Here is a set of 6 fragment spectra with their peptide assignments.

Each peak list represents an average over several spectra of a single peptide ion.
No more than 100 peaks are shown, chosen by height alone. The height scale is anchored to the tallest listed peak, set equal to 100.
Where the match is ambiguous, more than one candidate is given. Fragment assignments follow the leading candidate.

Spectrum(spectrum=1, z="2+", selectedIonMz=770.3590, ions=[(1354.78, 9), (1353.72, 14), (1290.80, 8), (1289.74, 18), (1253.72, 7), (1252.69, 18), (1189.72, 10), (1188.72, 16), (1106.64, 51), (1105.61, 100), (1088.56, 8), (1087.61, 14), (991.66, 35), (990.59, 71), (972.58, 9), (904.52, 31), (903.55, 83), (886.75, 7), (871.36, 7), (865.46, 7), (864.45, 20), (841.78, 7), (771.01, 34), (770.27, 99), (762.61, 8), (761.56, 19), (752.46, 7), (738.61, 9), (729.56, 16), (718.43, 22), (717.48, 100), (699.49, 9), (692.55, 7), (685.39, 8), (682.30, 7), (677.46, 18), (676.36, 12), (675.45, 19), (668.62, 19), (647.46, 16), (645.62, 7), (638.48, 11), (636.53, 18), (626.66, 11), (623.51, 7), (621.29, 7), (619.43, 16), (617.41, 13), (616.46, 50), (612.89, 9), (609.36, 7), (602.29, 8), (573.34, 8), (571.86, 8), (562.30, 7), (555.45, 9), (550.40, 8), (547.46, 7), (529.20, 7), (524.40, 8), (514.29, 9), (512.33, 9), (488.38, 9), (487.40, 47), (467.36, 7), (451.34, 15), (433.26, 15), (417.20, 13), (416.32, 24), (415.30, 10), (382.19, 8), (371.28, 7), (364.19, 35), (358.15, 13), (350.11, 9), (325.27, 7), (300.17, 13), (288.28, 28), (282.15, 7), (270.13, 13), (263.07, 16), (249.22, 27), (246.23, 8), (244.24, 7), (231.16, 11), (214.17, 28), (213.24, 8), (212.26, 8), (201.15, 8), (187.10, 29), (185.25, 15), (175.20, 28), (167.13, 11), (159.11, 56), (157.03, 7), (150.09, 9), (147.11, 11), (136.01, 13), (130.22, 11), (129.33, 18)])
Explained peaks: [(175.20, "y1 +R"), (416.32, "y3 +QL"), (487.40, "y4 +A"), (616.46, "y5 +E"), (717.48, "y6 +T"), (903.55, "y7 +W"), (990.59, "y8 +S"), (1105.61, "y9 +D"), (1252.69, "y10 +M[Oxidation]"), (1353.72, "y11 +T"), (677.46, "y11++"), (187.10, "b2 +SV"), (550.40, "b5 +TM[Oxidation]D"), (699.49, "y6-H2O"), (972.58, "y8-H2O"), (1087.61, "y9-H2O"), (270.13, "b3-H2O"), (609.36, "a6"), (288.28, "b3 or y2"), (761.56, "parent-H2O++"), (488.38, "y4 isotope"), (617.41, "y5 isotope"), (718.43, "y6 isotope"), (904.52, "y7 isotope"), (991.66, "y8 isotope"), (1106.64, "y9 isotope"), (1253.72, "y10 isotope"), (1354.78, "y11 isotope")]
Sequence: SVTM[Oxidation]DSWTEAQLR
Certainty: 0.99
Alternative assignments: none
Formula: C64H102N18O24S
Calculated monoisotopic mass: 1538.7035 Da
Explained intensity: 47%
Bond coverage: 10 of 12

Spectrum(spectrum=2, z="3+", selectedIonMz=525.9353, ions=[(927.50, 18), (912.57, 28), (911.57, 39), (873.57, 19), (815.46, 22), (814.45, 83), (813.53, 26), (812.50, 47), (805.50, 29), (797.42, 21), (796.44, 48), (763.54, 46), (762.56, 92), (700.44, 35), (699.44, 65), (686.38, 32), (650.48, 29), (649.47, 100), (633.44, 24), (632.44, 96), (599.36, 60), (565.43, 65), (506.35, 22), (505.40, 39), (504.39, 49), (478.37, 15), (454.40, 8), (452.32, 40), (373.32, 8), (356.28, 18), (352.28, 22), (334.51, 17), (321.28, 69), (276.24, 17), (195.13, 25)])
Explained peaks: [(649.47, "y5"), (762.56, "y6 +L"), (599.36, "b5"), (686.38, "b6 +S"), (814.45, "b7 +Q"), (927.50, "b8 +L"), (276.24, "y2-H2O"), (504.39, "y4-NH3"), (873.57, "y7-NH3"), (650.48, "y5 isotope"), (763.54, "y6 isotope"), (815.46, "b7 isotope")]
Sequence: SNHPYSQLQQVFK
Certainty: 0.90
Alternative assignments: none
Formula: C71H106N20O21
Calculated monoisotopic mass: 1574.7841 Da
Explained intensity: 41%
Bond coverage: 4 of 12

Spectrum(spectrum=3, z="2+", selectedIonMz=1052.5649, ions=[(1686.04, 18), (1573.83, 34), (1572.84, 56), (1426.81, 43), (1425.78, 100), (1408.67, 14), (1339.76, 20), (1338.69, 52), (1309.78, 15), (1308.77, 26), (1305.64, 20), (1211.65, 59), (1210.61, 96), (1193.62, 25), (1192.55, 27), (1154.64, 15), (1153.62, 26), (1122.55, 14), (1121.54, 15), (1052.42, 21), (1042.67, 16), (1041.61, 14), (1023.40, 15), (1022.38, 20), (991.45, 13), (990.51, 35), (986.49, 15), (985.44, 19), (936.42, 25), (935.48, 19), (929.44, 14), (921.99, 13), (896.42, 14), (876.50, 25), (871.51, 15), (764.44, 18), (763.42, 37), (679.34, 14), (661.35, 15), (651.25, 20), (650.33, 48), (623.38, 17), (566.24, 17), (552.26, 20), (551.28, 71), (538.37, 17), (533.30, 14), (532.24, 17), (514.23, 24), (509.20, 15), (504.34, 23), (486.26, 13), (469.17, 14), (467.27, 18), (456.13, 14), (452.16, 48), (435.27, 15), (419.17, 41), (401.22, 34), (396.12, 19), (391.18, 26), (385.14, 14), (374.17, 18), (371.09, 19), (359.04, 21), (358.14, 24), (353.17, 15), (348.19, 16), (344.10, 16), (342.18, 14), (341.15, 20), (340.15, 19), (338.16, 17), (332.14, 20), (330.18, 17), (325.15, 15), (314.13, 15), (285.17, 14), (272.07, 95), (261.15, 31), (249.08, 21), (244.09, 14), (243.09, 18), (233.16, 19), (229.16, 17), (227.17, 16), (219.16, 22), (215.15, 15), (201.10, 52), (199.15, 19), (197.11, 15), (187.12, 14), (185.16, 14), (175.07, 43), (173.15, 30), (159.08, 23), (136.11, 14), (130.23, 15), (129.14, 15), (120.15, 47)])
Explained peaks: [(175.07, "y1 +R"), (338.16, "y2 +Y"), (452.16, "y3 +N"), (551.28, "y4 +V"), (650.33, "y5 +V"), (763.42, "y6 +L"), (876.50, "y7 +L"), (990.51, "y8 +N"), (1153.62, "y9 +Y"), (1210.61, "y10 +G"), (1338.69, "y11 +Q"), (1425.78, "y12 +S"), (1572.84, "y13 +F"), (201.10, "b2 +SL"), (272.07, "b3 +A"), (419.17, "b4 +F"), (532.24, "b5 +L"), (679.34, "b6 +F"), (1408.67, "y12-NH3"), (401.22, "b4-H2O"), (514.23, "b5-H2O"), (661.35, "b6-H2O"), (173.15, "a2"), (391.18, "a4"), (504.34, "a5"), (120.15, "immonium F"), (136.11, "immonium Y"), (552.26, "y4 isotope"), (651.25, "y5 isotope"), (764.44, "y6 isotope"), (991.45, "y8 isotope"), (1154.64, "y9 isotope"), (1211.65, "y10 isotope"), (1339.76, "y11 isotope"), (1426.81, "y12 isotope"), (1573.83, "y13 isotope")]
Sequence: SLAFLFSQGYNLLVVNYR
Certainty: 0.99
Alternative assignments: none
Formula: C100H150N24O26
Calculated monoisotopic mass: 2103.1153 Da
Explained intensity: 54%
Bond coverage: 16 of 17

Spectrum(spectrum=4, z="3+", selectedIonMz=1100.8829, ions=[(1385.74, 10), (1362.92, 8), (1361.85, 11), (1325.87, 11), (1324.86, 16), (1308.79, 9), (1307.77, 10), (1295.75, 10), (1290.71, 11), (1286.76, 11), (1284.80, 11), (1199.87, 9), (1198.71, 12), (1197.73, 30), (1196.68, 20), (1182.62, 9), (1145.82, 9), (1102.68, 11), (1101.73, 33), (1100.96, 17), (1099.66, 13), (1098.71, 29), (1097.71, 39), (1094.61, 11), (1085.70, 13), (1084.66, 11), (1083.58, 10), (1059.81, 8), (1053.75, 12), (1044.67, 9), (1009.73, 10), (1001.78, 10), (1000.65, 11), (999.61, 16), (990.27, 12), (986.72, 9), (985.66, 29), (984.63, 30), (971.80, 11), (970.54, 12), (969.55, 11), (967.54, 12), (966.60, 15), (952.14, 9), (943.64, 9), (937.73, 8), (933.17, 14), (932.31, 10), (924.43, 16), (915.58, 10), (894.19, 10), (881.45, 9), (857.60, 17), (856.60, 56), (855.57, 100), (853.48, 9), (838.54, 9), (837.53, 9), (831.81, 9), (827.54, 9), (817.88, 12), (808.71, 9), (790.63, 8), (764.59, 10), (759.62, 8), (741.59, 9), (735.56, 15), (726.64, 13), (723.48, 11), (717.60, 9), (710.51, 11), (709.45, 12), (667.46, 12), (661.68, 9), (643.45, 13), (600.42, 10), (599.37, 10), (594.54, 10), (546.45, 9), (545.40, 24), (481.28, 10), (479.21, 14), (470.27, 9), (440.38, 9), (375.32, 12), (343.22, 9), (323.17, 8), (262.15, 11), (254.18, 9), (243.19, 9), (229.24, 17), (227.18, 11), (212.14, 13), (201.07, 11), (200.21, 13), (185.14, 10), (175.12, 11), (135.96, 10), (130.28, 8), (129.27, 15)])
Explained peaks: [(262.15, "y2 +DK"), (375.32, "y3 +I"), (545.40, "y5 +GL"), (855.57, "y8 +PNV"), (984.63, "y9 +E"), (1097.71, "y10 +I"), (1196.68, "y11 +V"), (1324.86, "y12 +Q"), (254.18, "b2 +RP"), (440.38, "b4 +GE"), (969.55, "b9"), (1083.58, "b10 +N"), (1197.73, "b11 +N"), (1385.74, "b13 +ST"), (966.60, "y9-H2O"), (1307.77, "y12-NH3"), (827.54, "a8"), (129.27, "a1 or y1-H2O"), (837.53, "b8-H2O or y8-H2O"), (546.45, "y5 isotope"), (856.60, "y8 isotope"), (1098.71, "y10 isotope"), (1198.71, "b11 isotope"), (1308.79, "y12-NH3 isotope"), (1325.87, "y12 isotope")]
Sequence: RPGENTTVNNNSTTFDDIQVIEPNVGLIDK
Certainty: 0.99
Alternative assignments: none
Formula: C140H226N40O52
Calculated monoisotopic mass: 3299.6270 Da
Explained intensity: 38%
Bond coverage: 14 of 29

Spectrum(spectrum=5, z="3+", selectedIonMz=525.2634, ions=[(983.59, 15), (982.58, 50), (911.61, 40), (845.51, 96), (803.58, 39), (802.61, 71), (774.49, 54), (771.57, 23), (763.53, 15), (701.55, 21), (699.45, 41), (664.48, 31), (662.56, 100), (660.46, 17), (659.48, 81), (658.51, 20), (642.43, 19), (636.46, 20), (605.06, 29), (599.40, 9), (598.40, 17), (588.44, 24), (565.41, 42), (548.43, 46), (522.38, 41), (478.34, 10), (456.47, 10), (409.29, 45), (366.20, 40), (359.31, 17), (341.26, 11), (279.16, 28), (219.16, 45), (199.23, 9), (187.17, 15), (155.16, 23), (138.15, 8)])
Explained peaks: [(409.29, "y3 +FSR"), (522.38, "y4 +L"), (659.48, "y5 +H"), (774.49, "y6 +D"), (845.51, "y7 +A"), (982.58, "y8 +H"), (548.43, "y9++ +L"), (605.06, "y10++ +L"), (662.56, "y11++ +D"), (366.20, "b3 +SYD"), (642.43, "y5-NH3"), (660.46, "y5 isotope"), (983.59, "y8 isotope")]
Sequence: SYDLLHADHLFSR
Certainty: 0.99
Alternative assignments: none
Formula: C71H104N20O21
Calculated monoisotopic mass: 1572.7685 Da
Explained intensity: 52%
Bond coverage: 9 of 12

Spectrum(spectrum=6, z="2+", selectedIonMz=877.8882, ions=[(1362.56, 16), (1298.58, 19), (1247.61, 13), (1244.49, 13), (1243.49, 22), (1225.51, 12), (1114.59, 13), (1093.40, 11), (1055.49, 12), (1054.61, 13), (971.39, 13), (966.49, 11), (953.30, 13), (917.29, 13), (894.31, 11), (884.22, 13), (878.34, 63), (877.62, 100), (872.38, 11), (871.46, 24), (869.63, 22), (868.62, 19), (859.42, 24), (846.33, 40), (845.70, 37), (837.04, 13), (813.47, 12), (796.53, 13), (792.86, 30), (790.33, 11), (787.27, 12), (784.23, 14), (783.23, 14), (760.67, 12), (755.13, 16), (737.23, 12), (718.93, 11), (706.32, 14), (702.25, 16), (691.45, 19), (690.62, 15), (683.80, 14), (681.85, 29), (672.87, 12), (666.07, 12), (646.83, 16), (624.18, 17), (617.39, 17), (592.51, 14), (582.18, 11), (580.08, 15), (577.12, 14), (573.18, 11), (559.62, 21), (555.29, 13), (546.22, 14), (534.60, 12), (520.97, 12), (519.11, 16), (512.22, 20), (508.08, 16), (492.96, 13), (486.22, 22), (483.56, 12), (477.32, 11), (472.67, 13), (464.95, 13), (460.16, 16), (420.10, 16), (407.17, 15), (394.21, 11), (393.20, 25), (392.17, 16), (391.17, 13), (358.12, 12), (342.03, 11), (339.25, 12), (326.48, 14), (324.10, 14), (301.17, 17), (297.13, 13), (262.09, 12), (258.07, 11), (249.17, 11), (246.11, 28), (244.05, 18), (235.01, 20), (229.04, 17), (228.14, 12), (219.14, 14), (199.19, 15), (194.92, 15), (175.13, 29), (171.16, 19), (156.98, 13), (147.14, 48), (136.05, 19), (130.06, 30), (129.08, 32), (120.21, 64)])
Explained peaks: [(147.14, "y1 +K"), (246.11, "y2 +V"), (393.20, "y3 +F"), (871.46, "y7"), (1114.59, "y9 +NE"), (1243.49, "y10 +E"), (792.86, "y13++ +M[Oxidation]GH"), (171.16, "b2 +VA"), (512.22, "b5 +M[Oxidation]GH"), (971.39, "b9"), (486.22, "b9++"), (1247.61, "b11 +FE"), (1362.56, "b12 +D"), (129.08, "y1-H2O"), (228.14, "y2-H2O"), (1225.51, "y10-H2O"), (737.23, "b7-H2O"), (953.30, "b9-H2O"), (868.62, "parent-H2O++"), (120.21, "immonium F"), (872.38, "y7 isotope"), (1244.49, "y10 isotope")]
Sequence: VAM[Oxidation]GHENESFEDFVK
Certainty: 0.99
Alternative assignments: none
Formula: C76H111N19O27S
Calculated monoisotopic mass: 1753.7618 Da
Explained intensity: 27%
Bond coverage: 9 of 14

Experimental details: Organism(s): Zea mays. Precursor fragmentation: HCD. Fragments were measured at unit resolution, so match them within 0.5 m/z.